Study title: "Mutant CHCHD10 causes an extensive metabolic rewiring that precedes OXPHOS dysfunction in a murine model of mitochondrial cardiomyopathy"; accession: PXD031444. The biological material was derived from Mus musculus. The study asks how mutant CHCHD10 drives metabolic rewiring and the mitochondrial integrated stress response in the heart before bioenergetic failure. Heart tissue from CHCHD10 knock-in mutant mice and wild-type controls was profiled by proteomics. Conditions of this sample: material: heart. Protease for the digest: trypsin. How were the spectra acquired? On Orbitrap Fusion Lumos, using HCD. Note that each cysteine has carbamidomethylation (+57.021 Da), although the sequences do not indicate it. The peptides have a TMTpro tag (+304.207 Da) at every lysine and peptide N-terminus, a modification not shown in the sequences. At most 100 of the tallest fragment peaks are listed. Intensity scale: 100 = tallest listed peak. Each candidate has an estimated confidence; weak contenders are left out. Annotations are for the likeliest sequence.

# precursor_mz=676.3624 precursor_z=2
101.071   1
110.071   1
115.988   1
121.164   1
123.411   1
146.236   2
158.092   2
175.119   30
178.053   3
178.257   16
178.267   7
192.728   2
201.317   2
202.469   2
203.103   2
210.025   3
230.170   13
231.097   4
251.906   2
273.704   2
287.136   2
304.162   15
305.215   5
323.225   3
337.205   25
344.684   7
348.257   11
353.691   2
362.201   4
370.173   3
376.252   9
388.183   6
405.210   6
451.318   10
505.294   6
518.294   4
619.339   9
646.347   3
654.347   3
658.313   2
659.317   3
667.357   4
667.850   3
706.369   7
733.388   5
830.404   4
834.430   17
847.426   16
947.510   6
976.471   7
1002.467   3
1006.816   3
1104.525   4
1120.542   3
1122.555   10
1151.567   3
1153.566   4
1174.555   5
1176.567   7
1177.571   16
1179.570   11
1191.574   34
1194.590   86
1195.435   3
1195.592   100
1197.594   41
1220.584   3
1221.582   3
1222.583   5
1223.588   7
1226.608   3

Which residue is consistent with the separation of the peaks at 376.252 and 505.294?
Here the gap is 129.042, a match for glutamate (E) with its residue mass of 129.043.

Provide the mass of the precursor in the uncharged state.
Evaluating 2 × (m/z − 1.00728) gives 1350.710 Da.

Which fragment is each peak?
y1 +R at 175.12, y2 +E at 304.16, y3 +T at 405.21, y4 +L at 518.29, y5 +Q at 646.35, y6 +S at 733.39, y7 +N at 847.43, y8 +E at 976.47, b1 +A at 376.25, b2 +E at 505.29, b3 +N at 619.34, b4 +S at 706.37, b5 +Q at 834.43, b6 +L at 947.51, y1-17 at 158.09, y2-17 at 287.14, y3-17 at 388.18, y7-17 at 830.40, a1 at 348.26, precursor-18^2 at 667.36, precursor-17^2 at 667.85, imm. Q at 101.07, tag ion at 305.22

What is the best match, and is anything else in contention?
AENSQLTER
Match confidence: almost certain

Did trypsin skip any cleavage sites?
Missed cleavages: none.

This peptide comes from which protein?
Ribosome-binding protein 1 (Rrbp1, Q99PL5), residues 1151 to 1159 (other genes whose proteins hold it: 1).